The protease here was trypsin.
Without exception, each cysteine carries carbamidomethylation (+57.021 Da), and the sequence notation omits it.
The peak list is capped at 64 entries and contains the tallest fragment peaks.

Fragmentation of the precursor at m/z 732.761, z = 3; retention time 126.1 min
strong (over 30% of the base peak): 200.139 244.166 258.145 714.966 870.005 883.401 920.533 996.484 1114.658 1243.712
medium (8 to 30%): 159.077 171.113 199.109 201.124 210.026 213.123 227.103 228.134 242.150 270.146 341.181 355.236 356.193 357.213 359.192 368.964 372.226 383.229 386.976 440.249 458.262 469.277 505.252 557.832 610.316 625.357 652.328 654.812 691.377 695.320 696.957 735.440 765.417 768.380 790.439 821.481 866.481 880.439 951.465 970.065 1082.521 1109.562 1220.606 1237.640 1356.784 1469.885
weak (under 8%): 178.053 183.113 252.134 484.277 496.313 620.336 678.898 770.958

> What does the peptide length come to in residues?
Number of residues: 22.

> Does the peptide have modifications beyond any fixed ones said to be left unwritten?
Modifications to report: none.

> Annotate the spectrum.
y6 (620.336), y7 +A (691.377), y8 +V (790.439), y11 +PVK (1114.658), y11 2+ (557.832), y12 +E (1243.712), y13 +L (1356.784), y13 2+ (678.898), y14 +I (1469.885), y14 2+ (735.440), y15 2+ +A (770.958), y16 2+ +T (821.481), y17 2+ +P (870.005), y18 2+ +T (920.533), y19 2+ +V (970.065), b2 +TG (159.077), b3 +V (258.145), b4 +V (357.213), b5 +T (458.262), b5-H2O (440.249), internal VA (171.113), internal VT-H2O (183.113), internal TP (199.109), internal VT (201.124), internal EP (227.103), internal VAG (228.134), internal PTA-H2O (252.134), internal PTA (270.146), internal GTTV (359.192), internal PTAI (383.229), internal PTAIL (496.313), internal PTAILE (625.357)

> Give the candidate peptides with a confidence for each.
TGVVTPTAILEPVKVAGTTVSR
Assignment confidence: 99%

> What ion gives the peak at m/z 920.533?
Peak m/z 920.533 -> y18 2+: the last 18 residues (TPTAILEPVKVAGTTVSR), charge 2+.

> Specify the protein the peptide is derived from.
DNA ligase (ligA, Q9AIU7), residues 327 to 348; it is shared, with other genes numbering 2.

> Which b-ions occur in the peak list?
b2, b3, b4 and b5.